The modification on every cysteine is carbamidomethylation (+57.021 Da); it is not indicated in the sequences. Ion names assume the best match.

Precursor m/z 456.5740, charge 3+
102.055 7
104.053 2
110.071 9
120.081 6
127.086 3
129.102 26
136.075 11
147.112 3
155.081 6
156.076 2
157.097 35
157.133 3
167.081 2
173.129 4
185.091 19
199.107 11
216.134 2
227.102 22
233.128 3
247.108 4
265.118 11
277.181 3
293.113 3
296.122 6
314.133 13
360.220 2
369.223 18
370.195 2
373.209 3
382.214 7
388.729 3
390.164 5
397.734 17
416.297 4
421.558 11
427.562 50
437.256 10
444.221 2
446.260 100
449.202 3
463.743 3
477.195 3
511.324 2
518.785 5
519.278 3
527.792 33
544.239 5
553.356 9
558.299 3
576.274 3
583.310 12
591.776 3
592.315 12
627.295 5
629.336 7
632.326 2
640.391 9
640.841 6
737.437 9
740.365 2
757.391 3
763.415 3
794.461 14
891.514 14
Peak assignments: 102.055: imm(E) | 110.071: imm(H) | 127.086: int PG-CO | 129.102: y1-H2O | 136.075: imm(Y) | 147.112: y1 | 155.081: int PG | 157.097: a2 | 167.081: b2-H2O | 185.091: b2 | 199.107: int PE-CO | 227.102: int PE | 265.118: int EY-CO | 277.181: y4²⁺ | 293.113: int EY | 296.122: b3-H2O | 314.133: b3 | 360.220: y6-H2O²⁺ | 369.223: y6²⁺ | 388.729: y7-H2O²⁺ | 390.164: int PEY | 397.734: y7²⁺ | 416.297: y3 | 427.562: y11³⁺ | 437.256: y8-H2O²⁺ | 446.260: y8²⁺ | 449.202: a4 | 477.195: b4 | 518.785: y9-H2O²⁺ | 519.278: y9-NH3²⁺ | 527.792: y9²⁺ | 544.239: int PEYPG | 553.356: y4 | 583.310: y10-H2O²⁺ | 592.315: y10²⁺ | 632.326: y11-NH3²⁺ | 640.391: y5 | 640.841: y11²⁺ | 737.437: y6 | 794.461: y7 | 891.514: y8
Putative peptide: SPEYPGPSHRIK - 99%
Formula: C61H94N18O18; Error: +0.6 ppm; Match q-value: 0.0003; Source protein: Septin-7 (SEPTIN7, Q16181); Precursor neutral mass: 1366.700 Da

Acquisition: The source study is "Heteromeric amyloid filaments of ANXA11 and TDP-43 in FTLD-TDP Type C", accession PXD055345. Biological source: Homo sapiens. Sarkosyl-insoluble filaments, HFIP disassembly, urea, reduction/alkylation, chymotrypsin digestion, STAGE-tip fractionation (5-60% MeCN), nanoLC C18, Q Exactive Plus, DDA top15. For digestion, chymotrypsin was used. Fragmentation by HCD; spectra measured on Q Exactive Plus.